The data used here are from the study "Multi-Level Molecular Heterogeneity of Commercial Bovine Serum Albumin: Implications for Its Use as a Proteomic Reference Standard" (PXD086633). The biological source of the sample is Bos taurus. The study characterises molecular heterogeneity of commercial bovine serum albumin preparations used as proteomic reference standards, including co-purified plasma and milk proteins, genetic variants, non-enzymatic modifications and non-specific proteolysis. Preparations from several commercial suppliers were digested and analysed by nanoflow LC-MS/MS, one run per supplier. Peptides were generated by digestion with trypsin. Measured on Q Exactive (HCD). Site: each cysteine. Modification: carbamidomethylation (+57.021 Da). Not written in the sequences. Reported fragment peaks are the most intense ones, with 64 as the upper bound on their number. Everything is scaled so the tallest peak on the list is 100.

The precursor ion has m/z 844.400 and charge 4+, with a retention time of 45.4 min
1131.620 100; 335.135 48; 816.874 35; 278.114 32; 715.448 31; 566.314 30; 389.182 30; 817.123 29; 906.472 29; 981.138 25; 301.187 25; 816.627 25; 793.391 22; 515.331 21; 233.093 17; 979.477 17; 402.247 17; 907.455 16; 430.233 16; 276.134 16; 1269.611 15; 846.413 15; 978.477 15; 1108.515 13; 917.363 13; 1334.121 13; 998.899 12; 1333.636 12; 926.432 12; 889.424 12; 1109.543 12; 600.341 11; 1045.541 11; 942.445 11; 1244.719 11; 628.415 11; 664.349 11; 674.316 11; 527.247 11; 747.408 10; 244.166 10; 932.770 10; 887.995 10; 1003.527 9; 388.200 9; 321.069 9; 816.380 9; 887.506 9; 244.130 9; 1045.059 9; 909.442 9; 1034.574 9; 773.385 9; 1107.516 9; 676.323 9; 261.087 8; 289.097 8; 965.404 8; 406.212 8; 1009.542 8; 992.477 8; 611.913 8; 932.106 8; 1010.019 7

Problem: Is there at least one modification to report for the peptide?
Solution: None to report.

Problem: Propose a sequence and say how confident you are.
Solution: YNGVFQECCQAEDKGACLLPKIETMREK (confidence 99%)

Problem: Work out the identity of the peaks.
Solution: 261.087 (b2-NH3); 278.114 (b2); 289.097 (internal GAC); 335.135 (b3); 388.200 (y6-H2O^2); 566.314 (y9^2); 664.349 (y5); 793.391 (y6); 846.413 (y21^3); 887.506 (y15^2); 889.424 (y22^3); 906.472 (y7); 932.106 (y23^3); 981.138 (y24^3); 1009.542 (y17^2); 1034.574 (y8); 1045.059 (y18^2); 1131.620 (y9); 1244.719 (y10); 1333.636 (y22^2)

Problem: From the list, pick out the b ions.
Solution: b2 and b3.